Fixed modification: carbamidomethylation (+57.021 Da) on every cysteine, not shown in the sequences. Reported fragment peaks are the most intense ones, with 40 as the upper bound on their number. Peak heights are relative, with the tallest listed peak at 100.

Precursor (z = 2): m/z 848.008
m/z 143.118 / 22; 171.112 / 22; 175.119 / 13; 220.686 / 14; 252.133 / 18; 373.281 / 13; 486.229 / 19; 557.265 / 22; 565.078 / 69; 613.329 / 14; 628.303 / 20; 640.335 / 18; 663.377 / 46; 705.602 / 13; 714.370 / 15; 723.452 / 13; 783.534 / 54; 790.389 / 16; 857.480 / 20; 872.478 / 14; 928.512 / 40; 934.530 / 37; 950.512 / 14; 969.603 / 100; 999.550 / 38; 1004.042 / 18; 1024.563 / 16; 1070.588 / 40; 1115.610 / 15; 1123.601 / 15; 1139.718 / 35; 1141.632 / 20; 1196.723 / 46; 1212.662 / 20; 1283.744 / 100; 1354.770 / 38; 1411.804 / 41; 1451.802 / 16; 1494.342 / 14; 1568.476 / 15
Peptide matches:
- AVLGASGGIGQ[+0.9840]PLSLLLK (high)
Mods: deamidation on Q11; From protein: Malate dehydrogenase, mitochondrial (MDH2, P40926); Location: 28-45; Precursor neutral mass: 1694.001 Da; Residues the ladder does not order: A1-V2, G10-Q11, P12-L15, L16-K18
Identified fragments:
mz,ion
1283.74,y13+
969.60,y9+
783.53,y7+
1196.72,y12+
1411.80,y15+
1354.77,y14+
1139.72,y11+
171.11,b2+
143.12,a2+
613.33,b8+
373.28,y3+

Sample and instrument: Species of origin: Homo sapiens. For these spectra the fragmentation method was HCD.